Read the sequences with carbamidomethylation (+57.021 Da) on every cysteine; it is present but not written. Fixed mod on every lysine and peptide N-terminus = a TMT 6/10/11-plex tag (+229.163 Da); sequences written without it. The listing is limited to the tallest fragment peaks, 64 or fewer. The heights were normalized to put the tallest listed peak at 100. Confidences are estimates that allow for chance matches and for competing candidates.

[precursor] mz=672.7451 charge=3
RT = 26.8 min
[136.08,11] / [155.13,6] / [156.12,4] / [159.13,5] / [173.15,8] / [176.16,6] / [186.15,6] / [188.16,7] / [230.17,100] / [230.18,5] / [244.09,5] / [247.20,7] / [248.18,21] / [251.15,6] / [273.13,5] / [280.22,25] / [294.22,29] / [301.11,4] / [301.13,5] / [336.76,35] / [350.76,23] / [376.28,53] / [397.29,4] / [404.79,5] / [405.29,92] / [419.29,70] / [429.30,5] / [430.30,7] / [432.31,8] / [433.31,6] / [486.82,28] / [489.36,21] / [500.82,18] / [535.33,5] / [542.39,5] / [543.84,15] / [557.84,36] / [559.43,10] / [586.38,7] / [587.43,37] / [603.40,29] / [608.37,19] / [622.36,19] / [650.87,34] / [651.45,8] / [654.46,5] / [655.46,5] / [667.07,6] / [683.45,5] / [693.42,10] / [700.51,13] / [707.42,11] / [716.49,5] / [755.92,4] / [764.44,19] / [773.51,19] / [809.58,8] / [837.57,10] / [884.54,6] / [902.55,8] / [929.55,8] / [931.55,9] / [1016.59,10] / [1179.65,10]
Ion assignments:
136.08,Imm-Y
230.17,tag ion
244.09,NE internal
251.15,LH internal
273.13,HY-CO internal
294.22,b1++
301.11,NEG internal
301.13,HY internal
350.76,b2++
376.28,y1
419.29,b3++
489.36,y2
500.82,b4++
557.84,b5++
559.43,a1
586.38,y3-NH3
587.43,b1
603.40,y3
622.36,b6++
650.87,b7++
667.07,precursor-NH3+++
700.51,b2
707.42,b8++
716.49,y4
755.92,b9-NH3++
764.44,b9++
773.51,y5
809.58,a3
837.57,b3
884.54,y6-H2O
902.55,y6
1016.59,y7
1179.65,y8
Peptide call: KLHYNEGLNIK
Chance of being right: 0.99
PTMs: only the fixed ones; Chemical formula: C84[13C]12H157N20[15N]3O23; Theoretical neutral mass: 2015.2136 Da; Error: -0.1 ppm; Order not shown by the fragments: none

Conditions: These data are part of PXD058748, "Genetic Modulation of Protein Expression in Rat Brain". Sampled organism(s): Rattus norvegicus. Experimental condition: material: whole brain. Protease used: trypsin. MS2 spectra: HCD, acquired on Orbitrap Fusion.